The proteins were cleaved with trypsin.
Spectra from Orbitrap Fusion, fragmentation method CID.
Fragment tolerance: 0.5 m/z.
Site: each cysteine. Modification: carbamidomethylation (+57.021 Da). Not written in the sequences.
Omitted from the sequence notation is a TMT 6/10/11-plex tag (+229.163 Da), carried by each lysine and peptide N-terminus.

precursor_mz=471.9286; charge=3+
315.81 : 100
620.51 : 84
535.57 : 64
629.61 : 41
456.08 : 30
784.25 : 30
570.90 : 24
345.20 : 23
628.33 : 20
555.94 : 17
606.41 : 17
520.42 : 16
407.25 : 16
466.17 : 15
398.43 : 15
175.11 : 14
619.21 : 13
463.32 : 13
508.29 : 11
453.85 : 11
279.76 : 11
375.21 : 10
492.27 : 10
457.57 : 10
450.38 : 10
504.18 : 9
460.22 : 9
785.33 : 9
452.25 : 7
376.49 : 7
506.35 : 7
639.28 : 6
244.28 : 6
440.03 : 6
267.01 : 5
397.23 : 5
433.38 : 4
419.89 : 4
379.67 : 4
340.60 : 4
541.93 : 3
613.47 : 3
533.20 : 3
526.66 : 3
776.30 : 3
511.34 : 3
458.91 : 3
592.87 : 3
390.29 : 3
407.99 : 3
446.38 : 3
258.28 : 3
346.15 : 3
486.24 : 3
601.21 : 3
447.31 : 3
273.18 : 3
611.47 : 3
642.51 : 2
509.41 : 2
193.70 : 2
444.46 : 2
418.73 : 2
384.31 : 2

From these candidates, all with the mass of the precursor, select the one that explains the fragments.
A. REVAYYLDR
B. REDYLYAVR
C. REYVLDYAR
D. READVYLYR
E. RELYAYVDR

Choice B (REDYLYAVR).

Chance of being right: 99%
Ion assignments:
175.11 y1
315.81 b3++
345.20 y3
397.23 b4++
450.38 y7++
453.85 b5++
466.17 parent-H2O+++
508.29 y4
509.41 y4 13C
535.57 b6++
570.90 b7++
620.51 b8++
784.25 y6
785.33 y6 13C